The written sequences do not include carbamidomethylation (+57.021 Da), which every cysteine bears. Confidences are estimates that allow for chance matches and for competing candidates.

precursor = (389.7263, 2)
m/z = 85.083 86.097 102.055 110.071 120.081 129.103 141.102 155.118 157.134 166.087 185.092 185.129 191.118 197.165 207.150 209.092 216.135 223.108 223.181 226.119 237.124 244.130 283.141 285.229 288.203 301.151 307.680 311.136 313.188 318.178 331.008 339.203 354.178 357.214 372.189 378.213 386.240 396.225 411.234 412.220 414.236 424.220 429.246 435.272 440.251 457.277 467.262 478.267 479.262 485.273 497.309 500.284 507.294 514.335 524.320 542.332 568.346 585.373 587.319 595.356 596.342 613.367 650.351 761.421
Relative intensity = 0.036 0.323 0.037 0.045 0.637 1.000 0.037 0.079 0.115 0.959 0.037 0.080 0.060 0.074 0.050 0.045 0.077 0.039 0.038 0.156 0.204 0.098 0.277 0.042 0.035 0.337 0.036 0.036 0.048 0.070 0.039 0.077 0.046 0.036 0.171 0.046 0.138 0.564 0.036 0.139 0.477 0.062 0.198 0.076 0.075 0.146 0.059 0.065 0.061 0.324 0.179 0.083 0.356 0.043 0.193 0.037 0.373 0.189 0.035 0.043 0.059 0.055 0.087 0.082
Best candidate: KGDKLAF (75%); or KDKGIAF (20%)
Peak assignments for the first candidate:
166.087 → y1
237.124 → y2
650.351 → y6
301.151 → b3
429.246 → b4
542.332 → b5
613.367 → b6
283.141 → b3-H2O
411.234 → b4-H2O
412.220 → b4-NH3
524.320 → b5-H2O
595.356 → b6-H2O
596.342 → b6-NH3
514.335 → a5
585.373 → a6
357.214 → internal DKL
414.236 → internal GDKL
86.097 → imm. L/I
120.081 → imm. F

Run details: The specimen is from Caenorhabditis elegans. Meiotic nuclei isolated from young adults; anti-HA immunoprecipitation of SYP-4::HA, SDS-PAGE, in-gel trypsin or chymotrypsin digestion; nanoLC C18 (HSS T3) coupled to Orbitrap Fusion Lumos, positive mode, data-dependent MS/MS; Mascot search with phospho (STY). The sample: strain: syp-4::ha(ie29); gfp::cosa-1(meIs8); genotype: HA-tagged SYP-4, GFP-tagged COSA-1; material: meiotic nuclei from germline; time: young adult (48 hours after L1); medium: peptone-enriched nematode growth medium with E. coli OP50; treatment: bait: anti-HA antibody (SYP-4::HA); extract: anti-HA immunoprecipitation, in-gel digestion. The proteins were cleaved with chymotrypsin.